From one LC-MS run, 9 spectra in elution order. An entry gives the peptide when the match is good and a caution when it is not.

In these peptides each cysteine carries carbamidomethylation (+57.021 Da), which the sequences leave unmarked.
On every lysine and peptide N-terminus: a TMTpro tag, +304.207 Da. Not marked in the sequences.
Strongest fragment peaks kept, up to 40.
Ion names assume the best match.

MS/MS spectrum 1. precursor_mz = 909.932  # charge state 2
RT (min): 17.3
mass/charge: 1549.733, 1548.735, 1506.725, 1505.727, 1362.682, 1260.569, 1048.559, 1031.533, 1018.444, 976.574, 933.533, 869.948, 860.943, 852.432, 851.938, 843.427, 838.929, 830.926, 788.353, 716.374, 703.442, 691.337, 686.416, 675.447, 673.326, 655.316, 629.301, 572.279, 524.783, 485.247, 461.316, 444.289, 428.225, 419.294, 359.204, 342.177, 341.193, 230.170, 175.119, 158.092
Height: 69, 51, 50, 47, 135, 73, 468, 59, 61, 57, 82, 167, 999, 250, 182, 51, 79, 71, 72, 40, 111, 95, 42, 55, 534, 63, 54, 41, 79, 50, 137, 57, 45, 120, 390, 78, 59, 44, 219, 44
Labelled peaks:
m/z 158.092: y1-NH3+
m/z 175.119: y1+
m/z 341.193: y3-H2O+
m/z 342.177: y3-NH3+
m/z 359.204: y3+
m/z 428.225: y4-H3PO4+
m/z 461.316: b1+
m/z 485.247: y5-H3PO4+
m/z 524.783: b6++
m/z 572.279: y6-H3PO4+
m/z 673.326: y7-H3PO4+
m/z 675.447: a3+
m/z 686.416: b3-NH3+
m/z 703.442: b3+
m/z 788.353: y8-H3PO4+
m/z 860.943: precursor-H3PO4++
m/z 933.533: b5+
m/z 1018.444: y10-H3PO4+
m/z 1031.533: b6-NH3+
m/z 1048.559: b6+
m/z 1260.569: y12-H3PO4+
m/z 1362.682: b10-H3PO4+
Peptide matches:
* RLETEDTSGS[Phospho]PSR - near certain

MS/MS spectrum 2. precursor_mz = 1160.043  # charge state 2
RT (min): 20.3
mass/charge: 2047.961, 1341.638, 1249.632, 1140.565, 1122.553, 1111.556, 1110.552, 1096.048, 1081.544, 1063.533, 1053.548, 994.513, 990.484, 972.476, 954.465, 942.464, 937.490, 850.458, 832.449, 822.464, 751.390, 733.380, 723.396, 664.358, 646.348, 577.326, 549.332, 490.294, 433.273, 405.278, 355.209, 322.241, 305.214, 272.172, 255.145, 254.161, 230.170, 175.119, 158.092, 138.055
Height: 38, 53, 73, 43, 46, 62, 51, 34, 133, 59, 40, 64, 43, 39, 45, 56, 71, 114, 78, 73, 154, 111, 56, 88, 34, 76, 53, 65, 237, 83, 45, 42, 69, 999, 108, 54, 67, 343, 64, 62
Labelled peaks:
m/z 158.092: y1-NH3+
m/z 175.119: y1+
m/z 254.161: y2-H2O+
m/z 255.145: y2-NH3+
m/z 272.172: y2+
m/z 305.214: cleaved tag
m/z 355.209: y3-H3PO4+
m/z 405.278: a1+
m/z 433.273: b1+
m/z 490.294: b2+
m/z 549.332: a3+
m/z 577.326: b3+
m/z 646.348: b4-H2O+
m/z 664.358: b4+
m/z 723.396: a5+
m/z 733.380: b5-H2O+
m/z 751.390: b5+
m/z 822.464: a6+
m/z 832.449: b6-H2O+
m/z 850.458: b6+
m/z 937.490: b7+
m/z 972.476: y10-H3PO4+
m/z 994.513: b8+
m/z 1053.548: a9+
m/z 1063.533: b9-H2O+
m/z 1081.544: b9+
m/z 1140.565: y12-H3PO4+
m/z 1249.632: b11+
Peptide matches:
* QGSSSVSGSPAPSTSGTST[Phospho]PR - very likely

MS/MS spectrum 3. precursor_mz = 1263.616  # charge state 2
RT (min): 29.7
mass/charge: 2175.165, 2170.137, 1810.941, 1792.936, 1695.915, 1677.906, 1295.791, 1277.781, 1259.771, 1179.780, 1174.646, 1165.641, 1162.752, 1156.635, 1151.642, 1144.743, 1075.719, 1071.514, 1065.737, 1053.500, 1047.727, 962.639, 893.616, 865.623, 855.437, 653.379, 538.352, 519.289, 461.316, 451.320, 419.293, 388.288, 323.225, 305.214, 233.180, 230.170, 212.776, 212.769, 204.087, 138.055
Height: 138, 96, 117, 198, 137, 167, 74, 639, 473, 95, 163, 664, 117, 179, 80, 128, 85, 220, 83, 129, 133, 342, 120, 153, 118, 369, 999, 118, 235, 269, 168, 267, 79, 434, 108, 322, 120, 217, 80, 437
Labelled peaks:
m/z 305.214: cleaved tag
m/z 451.320: y1+
m/z 461.316: b1+
m/z 538.352: y2+
m/z 653.379: y3+
m/z 855.437: y5+
m/z 865.623: a2+
m/z 893.616: b2+
m/z 962.639: b3-H3PO4+
m/z 1053.500: y7-H3PO4+
m/z 1075.719: b4-H3PO4+
m/z 1162.752: b5-H3PO4+
m/z 1277.781: b6-H3PO4+
Peptide matches:
* RKS[Phospho]LSDS[Phospho]ESDDSK - likely
* RKSLS[Phospho]DS[Phospho]ESDDSK - long shot
Too few site-determining ions to place the modification firmly.

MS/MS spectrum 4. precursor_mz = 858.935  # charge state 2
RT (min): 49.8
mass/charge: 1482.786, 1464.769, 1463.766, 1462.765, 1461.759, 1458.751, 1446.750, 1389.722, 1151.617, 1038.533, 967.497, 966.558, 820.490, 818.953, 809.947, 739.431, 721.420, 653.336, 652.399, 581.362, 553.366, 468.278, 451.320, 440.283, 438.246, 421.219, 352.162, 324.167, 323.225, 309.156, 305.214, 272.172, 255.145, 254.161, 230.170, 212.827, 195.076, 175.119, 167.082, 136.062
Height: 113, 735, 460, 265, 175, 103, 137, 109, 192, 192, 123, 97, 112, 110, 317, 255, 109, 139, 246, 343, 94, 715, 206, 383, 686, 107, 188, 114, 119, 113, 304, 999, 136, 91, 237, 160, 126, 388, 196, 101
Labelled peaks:
m/z 175.119: y1+
m/z 254.161: y2-H2O+
m/z 255.145: y2-NH3+
m/z 272.172: y2+
m/z 305.214: cleaved tag
m/z 438.246: y4-H3PO4+
m/z 440.283: a1+
m/z 468.278: b1+
m/z 553.366: a2+
m/z 581.362: b2+
m/z 652.399: b3+
m/z 653.336: y7-H3PO4+
m/z 721.420: b4-H2O+
m/z 739.431: b4+
m/z 809.947: precursor-H3PO4++
m/z 820.490: b5-H2O+
m/z 966.558: b6+
m/z 967.497: y10-H3PO4+
m/z 1038.533: y11-H3PO4+
m/z 1151.617: y12-H3PO4+
Peptide matches:
* YIASVQGSAPS[Phospho]PR - very likely
* YIASVQGS[Phospho]APSPR - long shot
Too few site-determining ions to place the modification firmly.

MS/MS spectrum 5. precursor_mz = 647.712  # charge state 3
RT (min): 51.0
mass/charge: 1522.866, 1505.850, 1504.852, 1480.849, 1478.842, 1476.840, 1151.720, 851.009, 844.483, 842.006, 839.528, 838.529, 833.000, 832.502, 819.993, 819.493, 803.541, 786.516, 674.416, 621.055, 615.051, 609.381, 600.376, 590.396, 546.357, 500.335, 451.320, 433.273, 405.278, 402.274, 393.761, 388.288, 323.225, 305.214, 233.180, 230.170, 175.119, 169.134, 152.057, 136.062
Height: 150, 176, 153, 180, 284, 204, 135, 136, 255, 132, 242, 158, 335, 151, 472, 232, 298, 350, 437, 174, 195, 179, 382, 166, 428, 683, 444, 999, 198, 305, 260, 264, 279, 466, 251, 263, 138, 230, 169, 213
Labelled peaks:
m/z 305.214: cleaved tag
m/z 393.761: y4-NH3++
m/z 402.274: y4++
m/z 405.278: a1+
m/z 433.273: b1+
m/z 451.320: y1+
m/z 500.335: y6++
m/z 546.357: b2+
m/z 590.396: y2-NH3+
m/z 615.051: precursor-H3PO4+++
m/z 674.416: b3+
m/z 786.516: y4-NH3+
m/z 803.541: y4+
m/z 844.483: b5-H3PO4+
Peptide matches:
* QIQTS[Phospho]PVPVRK - very likely
* QIQT[Phospho]SPVPVRK - long shot
Too few site-determining ions to place the modification firmly.

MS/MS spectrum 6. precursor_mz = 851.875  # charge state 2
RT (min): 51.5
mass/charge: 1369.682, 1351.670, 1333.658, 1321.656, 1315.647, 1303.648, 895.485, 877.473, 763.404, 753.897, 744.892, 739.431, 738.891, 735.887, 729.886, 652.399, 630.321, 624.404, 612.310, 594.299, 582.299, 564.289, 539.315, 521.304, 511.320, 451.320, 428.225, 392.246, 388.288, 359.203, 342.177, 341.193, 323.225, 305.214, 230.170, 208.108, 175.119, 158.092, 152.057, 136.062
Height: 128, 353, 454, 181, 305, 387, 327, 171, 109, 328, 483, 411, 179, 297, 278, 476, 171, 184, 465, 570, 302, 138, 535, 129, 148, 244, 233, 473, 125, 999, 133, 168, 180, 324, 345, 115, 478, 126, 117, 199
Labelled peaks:
m/z 158.092: y1-NH3+
m/z 175.119: y1+
m/z 305.214: cleaved tag
m/z 341.193: y3-H2O+
m/z 342.177: y3-NH3+
m/z 359.203: y3+
m/z 392.246: b1+
m/z 428.225: y4-H3PO4+
m/z 511.320: a2+
m/z 521.304: b2-H2O+
m/z 539.315: b2+
m/z 612.310: y6-H3PO4+
m/z 624.404: a3+
m/z 652.399: b3+
m/z 739.431: b4+
m/z 895.485: b6-H3PO4+
Peptide matches:
* SFISSS[Phospho]PSS[Phospho]PSR - very likely
* SFISS[Phospho]SPSS[Phospho]PSR - long shot
Too few site-determining ions to place the modification firmly.

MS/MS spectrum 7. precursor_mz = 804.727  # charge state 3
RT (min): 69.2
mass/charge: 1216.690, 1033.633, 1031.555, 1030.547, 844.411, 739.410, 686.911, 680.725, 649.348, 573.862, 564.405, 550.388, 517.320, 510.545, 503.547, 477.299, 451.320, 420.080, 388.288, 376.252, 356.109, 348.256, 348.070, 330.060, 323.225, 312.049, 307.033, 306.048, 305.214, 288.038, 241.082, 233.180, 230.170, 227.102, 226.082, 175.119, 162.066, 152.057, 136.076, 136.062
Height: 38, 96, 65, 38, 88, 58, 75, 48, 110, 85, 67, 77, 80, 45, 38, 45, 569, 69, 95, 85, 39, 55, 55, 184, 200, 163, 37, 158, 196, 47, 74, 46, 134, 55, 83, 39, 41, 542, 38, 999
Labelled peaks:
m/z 305.214: cleaved tag
m/z 348.256: a1+
m/z 376.252: b1+
m/z 451.320: y1+
m/z 477.299: b2+
m/z 517.320: y6++
m/z 573.862: y7++
m/z 649.348: b4+
m/z 686.911: y9++
m/z 1033.633: y6+
Peptide matches:
* ATGDGS[Phospho]S[Phospho]PELPSLERK - very likely

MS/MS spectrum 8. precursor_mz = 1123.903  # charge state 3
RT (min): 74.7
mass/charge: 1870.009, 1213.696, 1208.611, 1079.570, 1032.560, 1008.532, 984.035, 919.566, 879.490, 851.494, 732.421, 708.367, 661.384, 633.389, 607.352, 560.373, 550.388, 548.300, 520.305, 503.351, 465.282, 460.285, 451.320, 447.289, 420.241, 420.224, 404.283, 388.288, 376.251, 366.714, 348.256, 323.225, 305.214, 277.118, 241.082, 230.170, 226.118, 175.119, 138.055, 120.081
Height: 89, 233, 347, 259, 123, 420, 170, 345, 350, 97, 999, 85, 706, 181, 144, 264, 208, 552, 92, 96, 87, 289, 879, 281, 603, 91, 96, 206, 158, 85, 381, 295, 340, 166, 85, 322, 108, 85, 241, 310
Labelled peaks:
m/z 120.081: Imm-F
m/z 226.118: internal PQ
m/z 277.118: internal FE
m/z 305.214: cleaved tag
m/z 420.224: internal PPPQ
m/z 420.241: b1+
m/z 451.320: y1+
m/z 460.285: y6++
m/z 520.305: a2+
m/z 548.300: b2+
m/z 607.352: y9-H3PO4++
m/z 633.389: a3+
m/z 661.384: b3+
m/z 732.421: b4+
m/z 851.494: a5+
m/z 879.490: b5+
m/z 919.566: y6+
m/z 984.035: y17-H3PO4++
m/z 1008.532: b6+
m/z 1032.560: y18-H3PO4++
m/z 1079.570: b7+
m/z 1208.611: b8+
m/z 1213.696: y9-H3PO4+
m/z 1870.009: y16-H3PO4+
Peptide matches:
* DQLAFEAEPPPQGLSSSPQS[Phospho]PAGSRK - near certain

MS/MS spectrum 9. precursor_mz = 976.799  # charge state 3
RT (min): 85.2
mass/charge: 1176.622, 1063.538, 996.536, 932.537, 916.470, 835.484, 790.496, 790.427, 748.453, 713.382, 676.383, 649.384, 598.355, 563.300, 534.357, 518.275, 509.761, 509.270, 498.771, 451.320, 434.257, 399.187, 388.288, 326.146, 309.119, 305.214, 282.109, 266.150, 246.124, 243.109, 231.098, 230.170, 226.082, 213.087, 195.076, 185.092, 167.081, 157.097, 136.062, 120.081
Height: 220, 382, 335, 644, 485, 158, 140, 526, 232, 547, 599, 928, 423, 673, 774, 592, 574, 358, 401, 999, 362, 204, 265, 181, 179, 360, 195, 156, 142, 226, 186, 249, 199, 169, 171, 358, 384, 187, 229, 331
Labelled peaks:
m/z 120.081: Imm-F
m/z 157.097: internal PS-CO
m/z 167.081: internal PS-H2O
m/z 185.092: internal PS
m/z 213.087: internal DP
m/z 231.098: internal TE
m/z 243.109: internal NQ
m/z 305.214: cleaved tag
m/z 399.187: internal DPSV
m/z 434.257: b1+
m/z 451.320: y1+
m/z 498.771: y6++
m/z 534.357: y2-CH4SO+
m/z 563.300: b2+
m/z 598.355: y2+
m/z 649.384: y3-CH4SO+
m/z 676.383: b3+
m/z 713.382: y3+
m/z 748.453: y4-CH4SO+
m/z 790.427: b4+
m/z 835.484: y5-CH4SO+
m/z 916.470: b6-H3PO4+
m/z 932.537: y6-CH4SO+
m/z 996.536: y6+
m/z 1063.538: b7-H3PO4+
m/z 1176.622: b8-H3PO4+
Peptide matches:
* EELNGS[Phospho]FLNQTEADPSVDM[Oxidation]K - near certain

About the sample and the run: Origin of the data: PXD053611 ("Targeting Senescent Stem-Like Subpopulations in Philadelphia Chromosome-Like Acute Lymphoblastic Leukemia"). Sample species: Mus musculus. Sample details: run type: fraction series; material: leukemia cells from xenograft; health: CRLF2-rearranged Ph-like B-cell acute lymphoblastic leukemia; treatment: ruxolitinib in vivo; extract: TiO2 phosphopeptide enrichment; mixed channels: ruxolitinib 0, 3, 7, 28, 56 days in two xenograft models; fraction: 2. The protease used was trypsin. Note that the data were acquired on Q Exactive HF with HCD fragmentation.